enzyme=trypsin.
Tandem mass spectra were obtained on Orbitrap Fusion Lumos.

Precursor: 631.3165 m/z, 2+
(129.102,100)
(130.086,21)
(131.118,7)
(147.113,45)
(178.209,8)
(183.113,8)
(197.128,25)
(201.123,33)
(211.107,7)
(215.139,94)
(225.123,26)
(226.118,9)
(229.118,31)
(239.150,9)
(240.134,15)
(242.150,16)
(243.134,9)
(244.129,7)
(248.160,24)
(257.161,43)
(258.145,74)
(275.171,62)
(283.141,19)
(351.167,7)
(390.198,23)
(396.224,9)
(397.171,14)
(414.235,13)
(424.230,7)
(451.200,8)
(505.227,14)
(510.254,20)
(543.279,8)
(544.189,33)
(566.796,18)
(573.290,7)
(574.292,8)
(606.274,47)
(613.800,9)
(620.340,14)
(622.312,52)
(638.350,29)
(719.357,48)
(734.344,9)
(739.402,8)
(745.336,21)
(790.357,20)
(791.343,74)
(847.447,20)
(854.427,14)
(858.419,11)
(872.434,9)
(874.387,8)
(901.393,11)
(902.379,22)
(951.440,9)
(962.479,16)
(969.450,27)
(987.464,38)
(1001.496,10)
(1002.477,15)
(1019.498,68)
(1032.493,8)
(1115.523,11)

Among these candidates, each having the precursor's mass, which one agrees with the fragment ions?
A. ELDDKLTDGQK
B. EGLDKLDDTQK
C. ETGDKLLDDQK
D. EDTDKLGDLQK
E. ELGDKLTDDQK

E
Matched b and y fragment ions: 8 for A, 11 for B, 8 for C, 6 for D and 17 for E.

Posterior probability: 99%
Assignments:
| m/z | ion |
|---|---|
| 129.102 | y1-H2O |
| 130.086 | y1-NH3 |
| 147.113 | y1 |
| 215.139 | a2 |
| 225.123 | b2-H2O |
| 243.134 | b2 |
| 244.129 | internal DK |
| 257.161 | y2-H2O |
| 258.145 | y2-NH3 |
| 275.171 | y2 |
| 390.198 | y3 |
| 397.171 | b4-H2O |
| 414.235 | internal LGDK |
| 424.230 | y7++ |
| 505.227 | y4 |
| 510.254 | y9++ |
| 543.279 | b5 |
| 566.796 | y10++ |
| 606.274 | y5 |
| 622.312 | p-H2O++ |
| 638.350 | b6-H2O |
| 719.357 | y6 |
| 739.402 | b7-H2O |
| 847.447 | y7 |
| 854.427 | b8-H2O |
| 872.434 | b8 |
| 962.479 | y8 |
| 969.450 | b9-H2O |
| 987.464 | b9 |
| 1001.496 | y9-H2O |
| 1002.477 | y9-NH3 |
| 1019.498 | y9 |
| 1115.523 | b10 |